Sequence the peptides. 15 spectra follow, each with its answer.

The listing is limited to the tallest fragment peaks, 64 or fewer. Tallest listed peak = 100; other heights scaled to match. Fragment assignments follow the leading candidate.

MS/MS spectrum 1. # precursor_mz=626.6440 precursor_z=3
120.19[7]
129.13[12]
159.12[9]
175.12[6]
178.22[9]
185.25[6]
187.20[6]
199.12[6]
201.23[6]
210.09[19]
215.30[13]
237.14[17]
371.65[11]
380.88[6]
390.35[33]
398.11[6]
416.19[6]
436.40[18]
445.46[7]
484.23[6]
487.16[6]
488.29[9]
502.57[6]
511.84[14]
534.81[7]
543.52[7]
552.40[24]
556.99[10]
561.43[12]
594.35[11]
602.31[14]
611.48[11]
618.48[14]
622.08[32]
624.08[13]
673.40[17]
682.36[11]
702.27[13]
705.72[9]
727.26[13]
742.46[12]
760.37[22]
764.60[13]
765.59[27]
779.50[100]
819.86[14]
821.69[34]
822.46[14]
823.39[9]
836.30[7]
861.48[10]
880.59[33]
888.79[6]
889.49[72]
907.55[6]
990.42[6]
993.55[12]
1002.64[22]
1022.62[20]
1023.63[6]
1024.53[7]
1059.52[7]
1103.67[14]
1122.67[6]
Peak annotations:
b8	889.49
y14++	821.69
b8-H2O++	436.40
b2	237.14
b10++	624.08
y5	561.43
b8++	445.46
y1	175.12
Interpretation: VHITLSTHEC[+125.0477]AGLSER
How sure: fairly high, 90%
Other candidates: nothing close
Protein: Pterin-4-alpha-carbinolamine dehydratase (PCBD1, P61457)

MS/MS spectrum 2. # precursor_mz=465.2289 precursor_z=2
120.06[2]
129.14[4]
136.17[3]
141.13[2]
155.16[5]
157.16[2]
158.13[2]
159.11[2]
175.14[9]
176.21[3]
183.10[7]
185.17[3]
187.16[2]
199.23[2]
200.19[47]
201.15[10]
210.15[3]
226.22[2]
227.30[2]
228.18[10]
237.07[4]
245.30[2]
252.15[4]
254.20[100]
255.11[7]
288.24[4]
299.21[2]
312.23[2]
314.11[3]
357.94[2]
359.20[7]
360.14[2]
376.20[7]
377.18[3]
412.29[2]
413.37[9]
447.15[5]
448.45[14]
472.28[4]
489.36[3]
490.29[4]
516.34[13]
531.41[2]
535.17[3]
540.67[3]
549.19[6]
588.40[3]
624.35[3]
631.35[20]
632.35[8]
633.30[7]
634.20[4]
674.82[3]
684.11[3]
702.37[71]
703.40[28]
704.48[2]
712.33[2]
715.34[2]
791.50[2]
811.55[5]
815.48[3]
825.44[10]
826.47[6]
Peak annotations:
y5	702.37
a2	200.19
y5 isotope	703.40
y4	631.35
y3	516.34
b2	228.18
y1	175.14
y4 isotope	632.35
y2	288.24
y6	815.48
b2-H2O	210.15
b5-H2O	624.35
b3	299.21
y1-NH3	158.13
y1-H2O	157.16
Interpretation: NLADC[+125.0477]LR
How sure: fairly high, 90%
Other candidates: nothing close
Protein: Proteasome subunit beta type-2 (PSMB2, P49721)

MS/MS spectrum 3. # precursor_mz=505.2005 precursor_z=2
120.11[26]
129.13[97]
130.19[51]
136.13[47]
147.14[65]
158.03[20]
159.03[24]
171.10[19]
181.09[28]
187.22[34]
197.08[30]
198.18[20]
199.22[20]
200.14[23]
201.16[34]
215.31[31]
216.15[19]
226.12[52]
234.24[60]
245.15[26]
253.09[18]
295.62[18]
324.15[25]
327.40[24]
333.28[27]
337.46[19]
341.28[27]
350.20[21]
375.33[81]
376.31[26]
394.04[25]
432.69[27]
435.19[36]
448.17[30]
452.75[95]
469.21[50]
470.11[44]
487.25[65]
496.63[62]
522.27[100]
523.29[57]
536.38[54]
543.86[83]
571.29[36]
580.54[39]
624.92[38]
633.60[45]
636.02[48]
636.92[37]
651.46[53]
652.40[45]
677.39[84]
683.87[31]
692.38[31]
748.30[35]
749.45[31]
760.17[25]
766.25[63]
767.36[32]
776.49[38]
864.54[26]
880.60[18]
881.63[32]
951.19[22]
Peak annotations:
y3	522.27
y1-H2O	129.13
y2	375.33
y1	147.14
y5	766.25
precursor-H2O++	496.63
y4	651.46
b2-H2O	226.12
y5 isotope	767.36
b3-H2O	341.28
Imm-F	120.11
y2 isotope	376.31
y6	880.60
Interpretation: ENDEFC[+125.0477]K
How sure: fairly high, 90%
Other candidates: nothing close
Protein: Sorbitol dehydrogenase (SORD, Q00796)

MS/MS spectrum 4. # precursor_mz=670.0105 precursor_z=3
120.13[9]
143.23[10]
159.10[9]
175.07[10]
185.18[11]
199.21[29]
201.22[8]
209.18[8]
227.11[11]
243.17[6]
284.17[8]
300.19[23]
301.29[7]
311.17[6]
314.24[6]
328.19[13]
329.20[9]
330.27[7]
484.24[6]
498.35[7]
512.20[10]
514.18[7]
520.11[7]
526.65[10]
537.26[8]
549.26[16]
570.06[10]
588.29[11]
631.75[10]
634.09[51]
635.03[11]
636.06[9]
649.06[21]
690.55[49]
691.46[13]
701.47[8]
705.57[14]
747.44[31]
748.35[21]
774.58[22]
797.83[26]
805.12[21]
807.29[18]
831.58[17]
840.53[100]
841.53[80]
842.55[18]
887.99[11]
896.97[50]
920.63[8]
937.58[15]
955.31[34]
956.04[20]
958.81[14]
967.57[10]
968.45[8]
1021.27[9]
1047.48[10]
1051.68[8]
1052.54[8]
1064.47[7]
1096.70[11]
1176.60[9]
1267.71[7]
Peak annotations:
y15++	840.53
y11++	634.09
y12++	690.55
y16++	955.31
y14++	797.83
a2	300.19
y9++	549.26
b2	328.19
y5	588.29
y9	1096.70
y1	175.07
y8	967.57
y6	701.47
y8++	484.24
Interpretation: VC[+125.0477]STLLGLEEHLNALDR
How sure: fairly high, 90%
Other candidates: nothing close
Protein: Triokinase/FMN cyclase (TKFC, Q3LXA3)

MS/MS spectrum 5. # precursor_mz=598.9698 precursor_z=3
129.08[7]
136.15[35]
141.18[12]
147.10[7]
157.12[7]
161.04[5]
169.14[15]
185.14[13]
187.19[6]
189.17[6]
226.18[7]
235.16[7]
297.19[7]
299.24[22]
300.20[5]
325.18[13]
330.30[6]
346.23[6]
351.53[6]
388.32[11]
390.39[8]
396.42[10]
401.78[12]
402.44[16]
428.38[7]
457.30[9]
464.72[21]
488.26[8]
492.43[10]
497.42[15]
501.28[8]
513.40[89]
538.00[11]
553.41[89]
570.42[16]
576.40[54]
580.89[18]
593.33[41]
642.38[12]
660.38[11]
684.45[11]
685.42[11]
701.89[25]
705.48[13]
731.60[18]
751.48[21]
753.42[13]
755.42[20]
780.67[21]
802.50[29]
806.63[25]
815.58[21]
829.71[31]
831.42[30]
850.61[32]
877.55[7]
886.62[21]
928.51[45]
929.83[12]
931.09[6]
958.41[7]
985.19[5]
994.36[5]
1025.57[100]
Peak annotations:
y14+++	553.41
precursor-H2O+++	593.33
y14++	829.71
y7	802.50
y12++	731.60
b8++	497.42
y6	705.48
b5++ or y5++	325.18
y7++	401.78
y3	388.32
y4	501.28
y1-H2O	157.12
b2	235.16
Interpretation: HPVSC[+125.0477]KDTPGFIVNR
How sure: fairly high, 90%
Other candidates: nothing close
Protein: Hydroxyacyl-coenzyme A dehydrogenase, mitochondrial (HADH, Q16836)

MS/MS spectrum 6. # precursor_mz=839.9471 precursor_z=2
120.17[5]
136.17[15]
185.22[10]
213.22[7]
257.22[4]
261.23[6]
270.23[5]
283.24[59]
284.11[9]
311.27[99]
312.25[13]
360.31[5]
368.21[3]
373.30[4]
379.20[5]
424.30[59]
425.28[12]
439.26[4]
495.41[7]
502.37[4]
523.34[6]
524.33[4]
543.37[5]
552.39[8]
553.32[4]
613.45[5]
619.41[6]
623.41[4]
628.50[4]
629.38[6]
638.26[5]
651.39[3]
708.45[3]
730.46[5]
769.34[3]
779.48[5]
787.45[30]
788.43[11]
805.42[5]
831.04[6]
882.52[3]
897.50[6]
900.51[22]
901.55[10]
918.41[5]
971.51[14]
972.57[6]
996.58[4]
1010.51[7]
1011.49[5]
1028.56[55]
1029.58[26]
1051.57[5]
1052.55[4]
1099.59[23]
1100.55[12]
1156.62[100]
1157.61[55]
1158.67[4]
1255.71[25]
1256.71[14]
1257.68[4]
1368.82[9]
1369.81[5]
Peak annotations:
y11	1156.62
b2	311.27
b3	424.30
a2	283.24
y9	1028.56
y11 isotope	1157.61
y6	787.45
y9 isotope	1029.58
y12	1255.71
y10	1099.59
y7	900.51
y12 isotope	1256.71
y8	971.51
b3 isotope	425.28
y10 isotope	1100.55
y6 isotope	788.43
y7 isotope	901.55
y13	1368.82
a5	552.39
a4	495.41
y9-H2O	1010.51
y8 isotope	972.57
b4	523.34
y12-H2O++	619.41
precursor-H2O++	831.04
Imm-F	120.17
b8	779.48
y5	730.46
y13 isotope	1369.81
y12++	628.50
a6	623.41
y3	373.30
y4	502.37
y7-H2O	882.52
b7	708.45
y6-H2O	769.34
b6	651.39
Interpretation: YFLVGAGAIGC[+125.0477]ELLK
How sure: fairly high, 90%
Other candidates: nothing close
Protein: Ubiquitin-like modifier-activating enzyme 1 (UBA1, P22314)

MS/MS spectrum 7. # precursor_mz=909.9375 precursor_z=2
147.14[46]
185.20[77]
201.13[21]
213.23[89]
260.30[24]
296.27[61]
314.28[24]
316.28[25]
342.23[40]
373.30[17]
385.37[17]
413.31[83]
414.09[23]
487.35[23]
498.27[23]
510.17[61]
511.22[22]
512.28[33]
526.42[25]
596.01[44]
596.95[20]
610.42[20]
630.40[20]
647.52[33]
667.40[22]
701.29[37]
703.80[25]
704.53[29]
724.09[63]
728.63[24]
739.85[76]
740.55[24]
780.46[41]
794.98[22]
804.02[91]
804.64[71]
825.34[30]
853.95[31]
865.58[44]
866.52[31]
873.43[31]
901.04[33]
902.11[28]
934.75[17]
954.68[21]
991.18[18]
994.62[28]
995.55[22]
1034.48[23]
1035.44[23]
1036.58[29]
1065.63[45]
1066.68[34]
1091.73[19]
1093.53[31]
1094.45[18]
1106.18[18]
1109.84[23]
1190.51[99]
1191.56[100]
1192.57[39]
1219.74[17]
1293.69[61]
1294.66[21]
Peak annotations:
y10	1190.51
b4	413.31
b3-H2O	296.27
y10++	596.01
y5	701.29
precursor-H2O++	901.04
y9	1093.53
y7	873.43
y8	1036.58
y12++	703.80
b3	314.28
y4	630.40
y9 isotope	1094.45
a4	385.37
Interpretation: LTVVDTPGYGDAINC[+125.0477]R
How sure: fairly high, 90%
Other candidates: nothing close
Protein: Septin-2 (SEPTIN2, Q15019)

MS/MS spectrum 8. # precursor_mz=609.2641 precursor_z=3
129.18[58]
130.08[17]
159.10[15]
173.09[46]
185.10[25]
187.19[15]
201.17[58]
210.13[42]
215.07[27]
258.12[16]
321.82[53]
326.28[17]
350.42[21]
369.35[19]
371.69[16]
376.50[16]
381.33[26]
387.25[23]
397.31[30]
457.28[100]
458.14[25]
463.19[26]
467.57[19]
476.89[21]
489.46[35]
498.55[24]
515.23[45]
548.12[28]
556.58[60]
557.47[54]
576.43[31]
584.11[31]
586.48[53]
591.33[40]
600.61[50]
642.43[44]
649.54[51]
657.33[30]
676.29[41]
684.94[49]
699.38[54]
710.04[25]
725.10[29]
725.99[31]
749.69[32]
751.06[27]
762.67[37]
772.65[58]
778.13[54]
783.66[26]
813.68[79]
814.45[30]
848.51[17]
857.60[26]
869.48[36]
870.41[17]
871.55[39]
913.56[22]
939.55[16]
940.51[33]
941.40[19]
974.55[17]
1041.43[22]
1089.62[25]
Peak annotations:
y12+++	457.28
y15++	813.68
b2	201.17
y14++	778.13
b7	586.48
y11++	649.54
y12++	684.94
a2	173.09
y6	869.48
y7	940.51
y13++	749.69
y8	1041.43
y7 isotope	941.40
y6 isotope	870.41
b11-H2O	939.55
y9+++	371.69
Interpretation: AEAGEAGQATAEAEC[+125.0477]HR
How sure: fairly high, 90%
Other candidates: nothing close
Protein: Probable bifunctional dTTP/UTP pyrophosphatase/methyltransferase protein (ASMTL, O95671)

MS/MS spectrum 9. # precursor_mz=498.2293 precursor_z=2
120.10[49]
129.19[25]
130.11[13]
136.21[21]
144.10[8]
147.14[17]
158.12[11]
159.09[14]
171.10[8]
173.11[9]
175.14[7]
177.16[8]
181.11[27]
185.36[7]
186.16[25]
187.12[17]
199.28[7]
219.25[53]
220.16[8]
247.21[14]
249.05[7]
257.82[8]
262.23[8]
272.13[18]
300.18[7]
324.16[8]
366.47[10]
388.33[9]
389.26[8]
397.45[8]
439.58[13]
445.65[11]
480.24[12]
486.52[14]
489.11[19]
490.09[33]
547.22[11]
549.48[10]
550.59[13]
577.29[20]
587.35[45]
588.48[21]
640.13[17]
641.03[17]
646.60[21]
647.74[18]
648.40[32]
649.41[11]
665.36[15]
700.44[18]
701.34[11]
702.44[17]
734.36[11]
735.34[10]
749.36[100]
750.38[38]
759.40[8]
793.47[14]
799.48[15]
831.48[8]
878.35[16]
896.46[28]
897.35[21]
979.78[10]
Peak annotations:
y6	749.36
a2	219.25
Imm-F	120.10
y6 isotope	750.38
y5	648.40
y7	896.46
y1-H2O	129.19
y4	577.29
y1	147.14
b2	247.21
b6	734.36
y5 isotope	649.41
b7-H2O	831.48
y2	262.23
Interpretation: VFTASC[+125.0477]DK
How sure: fairly high, 90%
Other candidates: nothing close
Protein: mRNA export factor RAE1 (RAE1, P78406)

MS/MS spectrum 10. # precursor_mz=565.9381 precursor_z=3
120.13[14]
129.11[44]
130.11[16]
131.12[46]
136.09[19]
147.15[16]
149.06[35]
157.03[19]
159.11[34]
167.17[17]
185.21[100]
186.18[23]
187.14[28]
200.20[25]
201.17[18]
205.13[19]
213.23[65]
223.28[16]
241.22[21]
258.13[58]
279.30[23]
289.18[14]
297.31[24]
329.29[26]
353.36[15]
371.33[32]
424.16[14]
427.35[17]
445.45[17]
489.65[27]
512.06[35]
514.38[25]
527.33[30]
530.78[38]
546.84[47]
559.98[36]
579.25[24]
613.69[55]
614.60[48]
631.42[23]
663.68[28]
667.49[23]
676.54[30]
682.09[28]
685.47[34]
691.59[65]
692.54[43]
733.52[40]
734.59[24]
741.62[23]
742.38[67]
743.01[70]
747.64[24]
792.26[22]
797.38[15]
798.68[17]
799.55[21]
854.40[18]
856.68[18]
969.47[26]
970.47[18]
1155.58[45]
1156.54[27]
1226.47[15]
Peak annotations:
a2	185.21
y14++	742.38
y13++	691.59
b2	213.23
y11++	613.69
y10	1155.58
y1-H2O	129.11
precursor-H2O+++	559.98
b4	371.33
y12++	663.68
y10 isotope	1156.54
y8	969.47
y2-H2O	200.20
y7	854.40
y8 isotope	970.47
y1	147.15
y11	1226.47
b4-H2O	353.36
y3	289.18
Interpretation: VLTGVAGEDAEC[+125.0477]HAAK
How sure: fairly high, 90%
Other candidates: nothing close
Protein: Importin-7 (IPO7, O95373)

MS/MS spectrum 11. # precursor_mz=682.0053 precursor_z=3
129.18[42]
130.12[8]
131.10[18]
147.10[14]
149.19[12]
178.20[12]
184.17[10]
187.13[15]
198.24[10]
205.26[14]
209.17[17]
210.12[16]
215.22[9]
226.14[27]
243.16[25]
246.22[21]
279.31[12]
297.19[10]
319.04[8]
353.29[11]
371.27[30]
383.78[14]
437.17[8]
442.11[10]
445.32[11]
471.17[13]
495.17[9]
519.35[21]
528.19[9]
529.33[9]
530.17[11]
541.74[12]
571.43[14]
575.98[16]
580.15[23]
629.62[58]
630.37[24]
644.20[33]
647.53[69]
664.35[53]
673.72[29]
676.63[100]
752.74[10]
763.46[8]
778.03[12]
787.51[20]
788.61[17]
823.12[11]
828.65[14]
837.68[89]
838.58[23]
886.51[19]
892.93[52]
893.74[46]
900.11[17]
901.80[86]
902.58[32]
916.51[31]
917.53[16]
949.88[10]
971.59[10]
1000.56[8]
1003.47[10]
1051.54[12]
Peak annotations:
y14++	837.68
y15++	901.80
b11++	629.62
y1-H2O	129.18
y16+++	644.20
y7	916.51
b3	371.27
b2-NH3	226.14
b2	243.16
y9++	580.15
y2	246.22
y6	787.51
b8	886.51
b15++	900.11
y7 isotope	917.53
y1	147.10
y14-H2O++	828.65
b3-H2O	353.29
y12++	752.74
a2	215.22
b9	1000.56
Interpretation: NKQGLETDNKELAC[+125.0477]EVK
How sure: fairly high, 90%
Other candidates: nothing close
Protein: Myosin-10 (MYH10, P35580)

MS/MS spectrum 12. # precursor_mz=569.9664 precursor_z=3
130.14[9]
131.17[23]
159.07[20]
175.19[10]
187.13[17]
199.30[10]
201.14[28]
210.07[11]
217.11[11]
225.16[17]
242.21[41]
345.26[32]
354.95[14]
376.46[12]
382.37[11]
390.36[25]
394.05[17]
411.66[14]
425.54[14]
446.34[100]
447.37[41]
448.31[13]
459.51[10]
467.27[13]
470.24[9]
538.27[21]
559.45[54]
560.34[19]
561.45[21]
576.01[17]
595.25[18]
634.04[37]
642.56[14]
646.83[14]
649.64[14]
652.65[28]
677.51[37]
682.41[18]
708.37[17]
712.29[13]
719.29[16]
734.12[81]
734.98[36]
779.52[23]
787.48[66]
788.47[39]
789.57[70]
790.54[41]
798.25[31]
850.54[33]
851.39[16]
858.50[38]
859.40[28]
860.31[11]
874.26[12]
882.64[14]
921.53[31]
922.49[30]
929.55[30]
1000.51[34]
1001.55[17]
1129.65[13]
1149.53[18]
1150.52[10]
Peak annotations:
y4	446.34
y13++	734.12
y6	787.48
y5	559.45
b2	242.21
y4 isotope	447.37
y6 isotope	788.47
y7	858.50
y12++	677.51
y11++	634.04
y9	1000.51
b8	850.54
y3	345.26
y14++	798.25
b9	921.53
y8	929.55
b7++	390.36
b7	779.52
b5-H2O	561.45
y5 isotope	560.34
b12++	682.41
b10	1149.53
y9 isotope	1001.55
b2-NH3	225.16
b6	708.37
b8 isotope	851.39
b6++	354.95
y10	1129.65
y1	175.19
b10 isotope	1150.52
Interpretation: LQISHEAAAC[+125.0477]ITGLR
How sure: fairly high, 90%
Other candidates: nothing close
Protein: ATP-dependent RNA helicase A (DHX9, Q08211)

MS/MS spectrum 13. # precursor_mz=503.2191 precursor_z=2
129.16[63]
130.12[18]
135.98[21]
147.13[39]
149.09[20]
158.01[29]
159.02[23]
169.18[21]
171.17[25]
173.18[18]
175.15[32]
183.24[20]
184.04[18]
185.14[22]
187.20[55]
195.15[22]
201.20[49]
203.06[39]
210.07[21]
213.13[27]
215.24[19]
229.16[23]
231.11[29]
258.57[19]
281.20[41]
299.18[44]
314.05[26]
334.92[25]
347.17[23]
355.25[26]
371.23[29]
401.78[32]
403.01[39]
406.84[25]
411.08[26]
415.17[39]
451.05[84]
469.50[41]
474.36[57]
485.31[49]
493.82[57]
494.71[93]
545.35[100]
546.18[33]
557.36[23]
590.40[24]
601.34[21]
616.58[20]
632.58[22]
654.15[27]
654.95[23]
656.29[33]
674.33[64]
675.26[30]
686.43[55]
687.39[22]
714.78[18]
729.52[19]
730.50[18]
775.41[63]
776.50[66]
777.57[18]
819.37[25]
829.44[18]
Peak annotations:
y4	545.35
y5	674.33
y6	775.41
y3	474.36
a2	203.06
y4 isotope	546.18
y1	175.15
y5 isotope	675.26
b2	231.11
b2-H2O	213.13
Interpretation: ETTEAAC[+125.0477]R
How sure: fairly high, 90%
Other candidates: nothing close
Protein: Glutathione S-transferase kappa 1 (GSTK1, Q9Y2Q3)

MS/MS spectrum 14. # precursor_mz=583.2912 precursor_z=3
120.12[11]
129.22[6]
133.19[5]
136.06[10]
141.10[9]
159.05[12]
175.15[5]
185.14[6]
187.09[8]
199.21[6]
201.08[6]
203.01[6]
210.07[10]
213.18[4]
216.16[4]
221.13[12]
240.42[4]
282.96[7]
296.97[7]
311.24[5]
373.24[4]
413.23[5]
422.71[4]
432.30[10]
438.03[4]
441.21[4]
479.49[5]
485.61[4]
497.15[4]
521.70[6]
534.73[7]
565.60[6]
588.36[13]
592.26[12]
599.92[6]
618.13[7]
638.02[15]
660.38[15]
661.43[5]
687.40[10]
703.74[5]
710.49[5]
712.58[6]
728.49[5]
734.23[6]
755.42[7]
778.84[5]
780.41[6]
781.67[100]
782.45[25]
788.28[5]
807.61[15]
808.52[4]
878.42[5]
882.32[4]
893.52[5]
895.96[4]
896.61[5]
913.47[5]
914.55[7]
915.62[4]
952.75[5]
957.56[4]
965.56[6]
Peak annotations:
y13++	781.67
y5	660.38
y6	807.61
a2	159.05
Imm-F	120.12
Imm-Y	136.06
b12++	687.40
y4	432.30
b2	187.09
y5 isotope	661.43
y1	175.15
b5	497.15
y6 isotope	808.52
Interpretation: GEPGRPALYFC[+125.0477]GSIR
How sure: fairly high, 90%
Other candidates: nothing close
Protein: 5-hydroxymethyl-dUMP N-hydrolase (DNPH1, O43598)

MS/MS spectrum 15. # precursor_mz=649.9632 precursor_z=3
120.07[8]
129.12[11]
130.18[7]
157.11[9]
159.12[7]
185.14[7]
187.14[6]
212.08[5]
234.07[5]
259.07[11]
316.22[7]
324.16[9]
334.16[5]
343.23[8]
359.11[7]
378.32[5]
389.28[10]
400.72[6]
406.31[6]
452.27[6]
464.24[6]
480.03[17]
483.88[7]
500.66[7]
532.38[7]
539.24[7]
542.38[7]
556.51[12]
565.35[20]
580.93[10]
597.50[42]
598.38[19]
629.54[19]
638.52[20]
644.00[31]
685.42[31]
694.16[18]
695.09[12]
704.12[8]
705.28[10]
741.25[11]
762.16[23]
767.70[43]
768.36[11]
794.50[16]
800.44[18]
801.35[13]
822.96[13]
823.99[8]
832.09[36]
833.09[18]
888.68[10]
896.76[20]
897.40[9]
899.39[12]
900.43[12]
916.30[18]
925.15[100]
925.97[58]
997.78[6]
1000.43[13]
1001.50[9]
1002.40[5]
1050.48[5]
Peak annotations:
y15++	925.15
y12++	767.70
y13++	832.09
precursor-H2O+++	644.00
y5	685.42
y14++	896.76
y10++	629.54
y11++	694.16
y6	800.44
y8	1000.43
y13-H2O++	822.96
y7	899.39
a2 or y1-H2O	129.12
y8 isotope	1001.50
b2	157.11
Imm-F	120.07
y5++	343.23
y8++	500.66
y6++	400.72
Interpretation: VGEEFEEQTVDGRPC[+125.0477]K
How sure: fairly high, 90%
Other candidates: nothing close
Protein: Cellular retinoic acid-binding protein 2 (CRABP2, P29373)

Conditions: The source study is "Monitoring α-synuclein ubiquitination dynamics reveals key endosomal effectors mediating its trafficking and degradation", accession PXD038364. The sample was sourced from Homo sapiens. The protease here was trypsin. Fragment m/z values are accurate only to about 0.5.